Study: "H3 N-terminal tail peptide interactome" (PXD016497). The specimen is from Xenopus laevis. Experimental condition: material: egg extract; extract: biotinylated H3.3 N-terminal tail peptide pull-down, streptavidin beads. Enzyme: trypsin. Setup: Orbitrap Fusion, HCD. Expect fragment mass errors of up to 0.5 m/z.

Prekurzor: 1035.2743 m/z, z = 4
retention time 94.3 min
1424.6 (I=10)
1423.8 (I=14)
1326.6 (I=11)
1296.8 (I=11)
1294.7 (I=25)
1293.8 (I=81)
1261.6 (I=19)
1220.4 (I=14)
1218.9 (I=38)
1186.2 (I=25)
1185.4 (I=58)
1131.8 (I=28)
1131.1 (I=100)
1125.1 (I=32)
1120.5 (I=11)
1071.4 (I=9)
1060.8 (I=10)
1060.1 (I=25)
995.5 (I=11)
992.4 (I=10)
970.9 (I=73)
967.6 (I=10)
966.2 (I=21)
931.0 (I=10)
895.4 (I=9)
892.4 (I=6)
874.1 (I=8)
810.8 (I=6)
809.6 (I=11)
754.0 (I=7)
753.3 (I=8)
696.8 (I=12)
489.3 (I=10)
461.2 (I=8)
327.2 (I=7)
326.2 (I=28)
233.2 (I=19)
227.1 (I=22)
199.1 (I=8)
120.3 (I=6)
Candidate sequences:
#1 FLPEVYPDGFKGHTLSCEEQNELIGSAASIYVALQRR: fairly confident
Elemental formula: C185H285N49O57S
Calculated monoisotopic mass: 4137.0630 Da
Precursor mass error: +1.2 ppm
Share of listed intensity explained: 36%
Species: Xenopus laevis
Observed mass: 4137.068 Da
Order taken from the database: F1-V5, Y6-K11, G12-H13, T14-L15, C17-E19, G25-R37
Annotation: 1293.8: b11, 1185.4: y32^3, 1218.9: y22^2, 1294.7: b11 13C, 233.2: a2, 696.8: y13^2, 809.6: y15^2, 995.5: y18^2, 1326.6: y24^2, 931.0: y17^2, 895.4: b16^2, 874.1: y16^2, 753.3: y14^2